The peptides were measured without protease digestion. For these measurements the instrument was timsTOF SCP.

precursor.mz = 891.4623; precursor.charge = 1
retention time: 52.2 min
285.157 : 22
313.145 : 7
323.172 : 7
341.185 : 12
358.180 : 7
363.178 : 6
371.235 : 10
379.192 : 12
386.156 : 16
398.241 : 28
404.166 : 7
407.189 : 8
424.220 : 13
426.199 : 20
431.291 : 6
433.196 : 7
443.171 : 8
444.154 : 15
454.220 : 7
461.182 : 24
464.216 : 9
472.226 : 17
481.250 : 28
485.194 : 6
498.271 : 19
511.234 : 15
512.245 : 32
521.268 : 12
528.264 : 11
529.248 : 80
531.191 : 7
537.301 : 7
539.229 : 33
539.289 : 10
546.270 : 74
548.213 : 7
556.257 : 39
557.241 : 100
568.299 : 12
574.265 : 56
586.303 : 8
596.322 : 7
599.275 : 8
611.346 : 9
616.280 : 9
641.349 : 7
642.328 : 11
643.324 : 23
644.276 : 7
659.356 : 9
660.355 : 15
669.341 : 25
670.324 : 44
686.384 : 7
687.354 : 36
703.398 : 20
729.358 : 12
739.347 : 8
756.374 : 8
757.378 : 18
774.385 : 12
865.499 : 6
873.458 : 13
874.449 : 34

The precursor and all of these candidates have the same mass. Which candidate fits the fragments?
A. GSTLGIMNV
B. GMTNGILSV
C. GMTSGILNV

GMTNGILSV, choice B.

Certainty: 99%
Assigned peaks: 557.24: b6-17, 546.27: a6, 574.27: b6, 670.32: b7-17, 556.26: b6-18, 687.35: b7, 874.45: precursor-17, 398.24: int. NGIL, 669.34: b7-18, 461.18: b5, 285.16: int. NGI, 703.40: y7, 757.38: b8-17, 386.16: b4-18, 444.15: b5-17, 873.46: precursor-18, 774.39: b8, 371.24: int. GILS, 659.36: a7, 756.37: b8-18, 443.17: b5-18, 404.17: b4, 686.38: y7-17, 431.29: y4